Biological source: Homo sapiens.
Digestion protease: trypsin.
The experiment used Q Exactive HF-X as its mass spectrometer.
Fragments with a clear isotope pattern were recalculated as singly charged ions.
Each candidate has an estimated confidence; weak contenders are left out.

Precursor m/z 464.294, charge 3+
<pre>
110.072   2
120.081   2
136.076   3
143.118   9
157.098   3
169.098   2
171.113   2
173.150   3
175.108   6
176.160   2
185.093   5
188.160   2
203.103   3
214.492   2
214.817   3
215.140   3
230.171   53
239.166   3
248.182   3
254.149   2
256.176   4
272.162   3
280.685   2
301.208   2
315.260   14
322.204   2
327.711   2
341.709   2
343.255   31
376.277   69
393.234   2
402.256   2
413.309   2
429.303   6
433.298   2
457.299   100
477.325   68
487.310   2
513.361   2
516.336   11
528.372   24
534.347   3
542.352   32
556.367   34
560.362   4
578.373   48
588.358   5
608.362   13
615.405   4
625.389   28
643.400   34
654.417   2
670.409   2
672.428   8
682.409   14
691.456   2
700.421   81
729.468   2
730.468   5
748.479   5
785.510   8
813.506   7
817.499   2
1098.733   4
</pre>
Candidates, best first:
1. [TMT6plex]-INVSGLTTK[TMT6plex], secure, 99%
Modifications: a TMT 6/10/11-plex tag on the N-terminus and a TMT 6/10/11-plex tag on K9
Chemical formula: C56[13C]8H113N13[15N]2O18
Share of listed intensity explained: 85%
Bonds covered: 8 of 8
Taxon: Homo sapiens
Precursor neutral mass: 1389.860 Da
Order not fixed by the main ion series: none
Peak identities: 143.118 (internal GL-CO); 171.113 (internal GL); 175.108 (internal TT-CO); 185.093 (internal TT-H2O); 203.103 (internal TT); 215.140 (internal LT); 230.171 (intact tag); 239.166 (y2 2+); 254.149 (internal GLT-H2O); 272.162 (internal GLT); 280.685 (y3-H2O 2+); 315.260 (a1); 343.255 (b1); 376.277 (y1); 429.303 (a2); 457.299 (b2); 477.325 (y2); 528.372 (a3); 556.367 (b3); 560.362 (y3-H2O); 578.373 (y3); 615.405 (a4); 625.389 (b4-H2O); 643.400 (b4); 672.428 (a5); 682.409 (b5-H2O); 691.456 (y4); 700.421 (b5); 730.468 (y5-H2O); 748.479 (y5); 785.510 (a6); 813.506 (b6); 817.499 (y6-H2O)